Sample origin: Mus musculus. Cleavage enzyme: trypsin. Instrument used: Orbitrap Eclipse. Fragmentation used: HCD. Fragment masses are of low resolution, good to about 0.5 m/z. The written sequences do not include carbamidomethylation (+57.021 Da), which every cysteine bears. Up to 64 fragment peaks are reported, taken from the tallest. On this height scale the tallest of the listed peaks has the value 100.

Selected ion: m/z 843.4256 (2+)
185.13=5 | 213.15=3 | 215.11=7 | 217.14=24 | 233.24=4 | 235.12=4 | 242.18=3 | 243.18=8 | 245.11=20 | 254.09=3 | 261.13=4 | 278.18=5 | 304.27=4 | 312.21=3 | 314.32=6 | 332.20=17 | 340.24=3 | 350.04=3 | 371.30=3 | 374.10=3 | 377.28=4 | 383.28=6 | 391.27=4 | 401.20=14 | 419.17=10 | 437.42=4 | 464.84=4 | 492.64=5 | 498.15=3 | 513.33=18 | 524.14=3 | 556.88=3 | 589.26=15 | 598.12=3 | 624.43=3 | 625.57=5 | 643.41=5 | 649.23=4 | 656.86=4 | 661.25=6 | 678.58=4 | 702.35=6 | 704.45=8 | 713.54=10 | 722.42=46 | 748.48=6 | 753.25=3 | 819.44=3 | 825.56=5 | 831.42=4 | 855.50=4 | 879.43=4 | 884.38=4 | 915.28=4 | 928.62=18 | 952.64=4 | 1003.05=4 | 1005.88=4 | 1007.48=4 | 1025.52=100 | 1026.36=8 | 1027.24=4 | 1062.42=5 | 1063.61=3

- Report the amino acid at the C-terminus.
  Lysine, i.e. K.

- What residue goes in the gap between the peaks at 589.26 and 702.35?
  The residue matching the gap of 113.09 is leucine or isoleucine (L/I), residue mass 113.08.

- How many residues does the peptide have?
  It has 15 residues.

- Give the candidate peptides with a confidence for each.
  1. IEPFSSPPELPDVMK (prob. 0.99)

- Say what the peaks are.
  m/z 1025.52: y9
m/z 722.42: y13^2
m/z 513.33: y9^2
m/z 928.62: y8
m/z 589.26: y5
m/z 713.54: y13-H2O^2
m/z 1026.36: y9+i
m/z 243.18: b2
m/z 215.11: a2
m/z 661.25: b6
m/z 702.35: y6
m/z 278.18: y2
m/z 377.28: y3
m/z 261.13: y2-NH3
m/z 855.50: b8
m/z 831.42: y7
m/z 1007.48: y9-H2O
m/z 312.21: a3
m/z 340.24: b3

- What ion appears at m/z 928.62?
  m/z 928.62 is due to y8, that is, the last 8 residues (PELPDVMK), charge 1+.